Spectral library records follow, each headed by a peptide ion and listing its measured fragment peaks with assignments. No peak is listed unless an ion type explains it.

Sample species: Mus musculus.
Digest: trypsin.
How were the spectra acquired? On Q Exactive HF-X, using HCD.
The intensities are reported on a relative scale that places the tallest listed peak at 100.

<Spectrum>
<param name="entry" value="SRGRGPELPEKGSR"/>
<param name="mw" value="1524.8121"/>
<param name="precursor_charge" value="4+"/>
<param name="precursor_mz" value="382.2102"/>
<peakList>
<p mz="175.119" intensity="21" label="y1"/>
<p mz="215.625" intensity="12" label="y4-NH3 2+"/>
<p mz="262.150" intensity="8" label="y2"/>
<p mz="319.172" intensity="100" label="y3"/>
<p mz="370.693" intensity="88" label="b7 2+"/>
<p mz="427.235" intensity="62" label="b8 2+"/>
<p mz="447.267" intensity="35" label="y4"/>
<p mz="540.284" intensity="35" label="b10 2+"/>
<p mz="576.310" intensity="14" label="y5"/>
<p mz="673.365" intensity="7" label="y6"/>
<p mz="723.351" intensity="6" label="b7-NH3"/>
<p mz="836.432" intensity="7" label="b8-NH3"/>
</peakList>
</Spectrum>
Chance of being right: 99%